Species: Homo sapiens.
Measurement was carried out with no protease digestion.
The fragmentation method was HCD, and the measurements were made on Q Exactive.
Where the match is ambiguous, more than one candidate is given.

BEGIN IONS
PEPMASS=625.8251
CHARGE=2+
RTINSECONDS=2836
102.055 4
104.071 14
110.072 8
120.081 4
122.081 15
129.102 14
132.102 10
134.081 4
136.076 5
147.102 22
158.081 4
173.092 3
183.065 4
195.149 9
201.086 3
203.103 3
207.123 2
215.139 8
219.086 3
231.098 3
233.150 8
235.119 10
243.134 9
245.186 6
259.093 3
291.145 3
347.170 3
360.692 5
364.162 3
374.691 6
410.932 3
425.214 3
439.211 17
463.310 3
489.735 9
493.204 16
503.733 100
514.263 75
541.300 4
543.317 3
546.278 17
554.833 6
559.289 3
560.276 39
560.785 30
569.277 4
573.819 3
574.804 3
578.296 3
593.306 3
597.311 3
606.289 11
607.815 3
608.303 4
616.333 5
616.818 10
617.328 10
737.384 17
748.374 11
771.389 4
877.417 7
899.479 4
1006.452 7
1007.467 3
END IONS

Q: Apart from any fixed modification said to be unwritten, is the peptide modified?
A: No reportable modification.

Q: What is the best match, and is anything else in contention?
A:
  LERDPHEEIL (99%)

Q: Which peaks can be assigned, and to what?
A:
  503.73 b8^2+
  514.26 b4
  560.28 b9^2+
  737.38 y6
  439.21 b7^2+
  493.20 PHEE internal
  748.37 b6
  606.29 PHEEI internal
  235.12 PH internal
  132.10 y1
  616.82 parent-18^2+
  243.13 b2
  215.14 a2
  110.07 Imm-H
  1006.45 b8
  877.42 b7
  374.69 b6^2+
  245.19 y2
  102.06 Imm-E
  569.28 y9^2+
  364.16 PHE internal
  259.09 EE internal
  231.10 EE-28 internal
  593.31 b5-18
  207.12 PH-28 internal

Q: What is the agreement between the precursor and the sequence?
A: Calculation gives m/z 625.8224, hence an error of +4.3 ppm.